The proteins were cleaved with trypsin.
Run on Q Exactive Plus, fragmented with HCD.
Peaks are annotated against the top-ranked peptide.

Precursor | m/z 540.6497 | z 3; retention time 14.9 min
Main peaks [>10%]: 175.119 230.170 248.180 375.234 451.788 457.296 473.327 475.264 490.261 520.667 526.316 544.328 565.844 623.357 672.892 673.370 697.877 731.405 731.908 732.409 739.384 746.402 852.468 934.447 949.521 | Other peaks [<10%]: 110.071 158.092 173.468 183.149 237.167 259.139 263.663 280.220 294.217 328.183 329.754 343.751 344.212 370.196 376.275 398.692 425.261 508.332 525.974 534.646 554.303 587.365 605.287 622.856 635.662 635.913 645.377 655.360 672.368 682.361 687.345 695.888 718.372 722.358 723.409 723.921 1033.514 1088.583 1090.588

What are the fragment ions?
y1-NH3 158.092; y1 175.119; whole tag 230.170; y2-NH3 259.139; b1++ 294.217; b2++ 343.751; y3 375.234; b4++ 451.788; y4 490.261; b5++ 508.332; precursor-H2O+++ 534.646; b6++ 565.844; y5 605.287; b7++ 623.357; b8++ 672.892; y6 718.372; b9++ 723.409; y8 934.447; y9 1033.514

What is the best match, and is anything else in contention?
[TMT6plex]-K[TMT6plex]VSELDDVTR
Match confidence: 0.99